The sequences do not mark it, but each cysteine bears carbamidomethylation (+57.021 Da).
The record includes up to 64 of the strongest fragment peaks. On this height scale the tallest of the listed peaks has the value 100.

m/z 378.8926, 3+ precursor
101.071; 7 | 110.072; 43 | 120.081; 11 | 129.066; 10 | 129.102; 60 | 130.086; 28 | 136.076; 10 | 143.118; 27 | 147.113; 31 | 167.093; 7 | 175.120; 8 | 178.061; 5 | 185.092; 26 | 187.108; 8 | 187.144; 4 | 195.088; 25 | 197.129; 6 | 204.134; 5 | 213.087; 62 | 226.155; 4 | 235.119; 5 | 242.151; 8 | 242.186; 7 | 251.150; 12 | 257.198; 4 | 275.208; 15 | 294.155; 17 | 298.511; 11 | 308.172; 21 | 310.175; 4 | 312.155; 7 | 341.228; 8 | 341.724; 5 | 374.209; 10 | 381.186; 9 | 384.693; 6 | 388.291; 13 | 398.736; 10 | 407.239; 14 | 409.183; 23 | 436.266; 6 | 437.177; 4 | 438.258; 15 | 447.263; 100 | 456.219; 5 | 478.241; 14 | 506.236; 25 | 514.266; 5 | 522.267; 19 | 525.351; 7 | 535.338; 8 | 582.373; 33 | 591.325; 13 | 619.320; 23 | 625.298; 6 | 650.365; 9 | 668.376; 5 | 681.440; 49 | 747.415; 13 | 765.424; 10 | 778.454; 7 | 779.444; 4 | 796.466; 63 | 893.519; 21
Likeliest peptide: AGLPDVGHLKK
Match probability: 0.99
Error: +0.2 ppm; Bonds covered: 9 of 10; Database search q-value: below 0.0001; From protein: Aminotransferase (nifS_2, A0AAI8QH34); Species: Helicobacter cinaedi; Neutral mass: 1133.656 Da
Peak annotations: a2 (101.071); immonium H (110.072); b2 (129.066); y1-H2O (129.102); y1-NH3 (130.086); y1 (147.113); internal-GH-CO (167.093); internal-PD-CO (185.092); internal-GH (195.088); internal-PD (213.087); b3 (242.151); internal-LK (242.186); internal-HL (251.150); y2-H2O (257.198); y2 (275.208); internal-VGH (294.155); y8^3 (298.511); internal-GHL (308.172); internal-PDV (312.155); y6^2 (341.228); y3 (388.291); y7^2 (398.736); internal-VGHL (407.239); internal-DVGH (409.183); internal-GHLK (436.266); y8-H2O^2 (438.258); y8^2 (447.263); internal-PDVGH (506.236); y4 (525.351); y5 (582.373); internal-PDVGHL (619.320); y6 (681.440); y7-H2O (778.454); y7-NH3 (779.444); y7 (796.466); y8 (893.519)

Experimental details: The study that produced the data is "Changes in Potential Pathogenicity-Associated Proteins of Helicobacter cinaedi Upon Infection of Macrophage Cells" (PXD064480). Material from Helicobacter cinaedi CCUG 18818 = ATCC BAA-847 was analysed. Proteome of Helicobacter cinaedi strain BAA-847 was profiled under standard culture conditions and after 24 h infection of M1-type macrophages derived from donor blood, to find proteins linked to pathogenicity and foam cell formation. Sample conditions: strain: ATCC BAA-847. Protease for the digest: trypsin. The data come from Q Exactive HF.